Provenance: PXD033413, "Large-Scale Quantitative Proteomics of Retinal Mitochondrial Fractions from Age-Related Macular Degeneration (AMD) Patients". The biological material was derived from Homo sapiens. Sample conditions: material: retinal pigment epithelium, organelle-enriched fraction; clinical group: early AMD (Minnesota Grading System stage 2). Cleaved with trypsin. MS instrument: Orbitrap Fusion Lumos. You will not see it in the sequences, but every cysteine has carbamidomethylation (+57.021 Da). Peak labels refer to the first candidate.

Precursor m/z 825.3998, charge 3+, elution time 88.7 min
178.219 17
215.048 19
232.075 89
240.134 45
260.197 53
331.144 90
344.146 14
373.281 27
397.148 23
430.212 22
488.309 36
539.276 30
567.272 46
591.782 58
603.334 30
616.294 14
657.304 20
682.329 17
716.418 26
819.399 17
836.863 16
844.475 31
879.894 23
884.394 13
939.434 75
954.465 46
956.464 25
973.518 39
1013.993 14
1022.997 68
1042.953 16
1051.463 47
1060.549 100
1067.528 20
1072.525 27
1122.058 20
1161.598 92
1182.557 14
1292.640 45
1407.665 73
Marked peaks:
mz,ion
232.08,b2+
260.20,y2+
331.14,b3+
344.15,internal LDD
373.28,y3+
397.15,internal HGSD
430.21,b4+
488.31,y4+
539.28,a5+
567.27,b5+
591.78,b11++
603.33,y5+
657.30,b12++
716.42,y6+
819.40,prec-H2O+++
844.48,y7+
879.89,b16++
939.43,b9+
954.47,y17++
973.52,y8+
1013.99,y18-H2O++
1023.00,y18++
1042.95,b19-NH3++
1051.46,b19++
1060.55,y9+
1067.53,b10+
1072.53,y19++
1122.06,y20++
1161.60,y10+
1182.56,b11+
1292.64,y11+
1407.67,y12+
Ranking:
#1 ACVVHGSDLKDMTSEQLDDILK, firm
Mods: only the fixed ones
Explained intensity: 89%
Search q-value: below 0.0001
Protein: Sodium/potassium-transporting ATPase subunit alpha-1 (ATP1A1, P05023)
Taxon: Homo sapiens
Observed mass: 2473.178 Da
Stretches of unproven order: A1-C2, G6-L9, L21-K22